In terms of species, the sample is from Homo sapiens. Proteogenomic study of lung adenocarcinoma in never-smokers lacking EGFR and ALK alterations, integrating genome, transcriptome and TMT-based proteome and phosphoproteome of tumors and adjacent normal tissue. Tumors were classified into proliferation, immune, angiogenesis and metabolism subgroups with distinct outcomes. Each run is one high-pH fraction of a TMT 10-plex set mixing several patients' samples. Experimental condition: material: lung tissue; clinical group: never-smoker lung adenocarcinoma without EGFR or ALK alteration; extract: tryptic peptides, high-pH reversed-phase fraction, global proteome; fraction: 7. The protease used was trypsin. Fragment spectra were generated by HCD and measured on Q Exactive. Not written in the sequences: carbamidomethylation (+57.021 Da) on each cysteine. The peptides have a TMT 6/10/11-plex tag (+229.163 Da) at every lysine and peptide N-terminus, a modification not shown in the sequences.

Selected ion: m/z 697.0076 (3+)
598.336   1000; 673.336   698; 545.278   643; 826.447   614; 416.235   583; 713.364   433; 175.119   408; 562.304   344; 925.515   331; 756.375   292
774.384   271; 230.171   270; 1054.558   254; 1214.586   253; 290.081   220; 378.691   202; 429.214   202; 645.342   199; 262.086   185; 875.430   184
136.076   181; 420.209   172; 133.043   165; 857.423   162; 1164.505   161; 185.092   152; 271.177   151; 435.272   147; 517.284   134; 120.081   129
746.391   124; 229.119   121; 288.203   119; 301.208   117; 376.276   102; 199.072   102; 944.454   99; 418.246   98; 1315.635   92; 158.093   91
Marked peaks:
120.081 → imm F
133.043 → imm C(cam)
136.076 → imm Y
158.093 → y1-NH3
175.119 → y1
229.119 → EV internal
230.171 → intact tag
262.086 → TC internal
271.177 → y2-NH3
288.203 → y2
290.081 → CE internal
301.208 → b1
416.235 → b2
418.246 → y3-NH3
435.272 → y3
517.284 → a3
545.278 → b3
598.336 → y4
645.342 → a4
673.336 → b4
713.364 → y5
746.391 → a5
756.375 → b5-H2O
774.384 → b5
826.447 → y6
857.423 → b6-H2O
875.430 → b6
925.515 → y7
1054.558 → y8
1164.505 → b8
1214.586 → y9
1315.635 → y10
Putative peptide: ADEQTTCEVLDYFLR (prob. 99%)
Chemical formula: C88[13C]4H142N21[15N]O31S; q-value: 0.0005; Protein: Integrator complex subunit 1 (INTS1, Q8N201)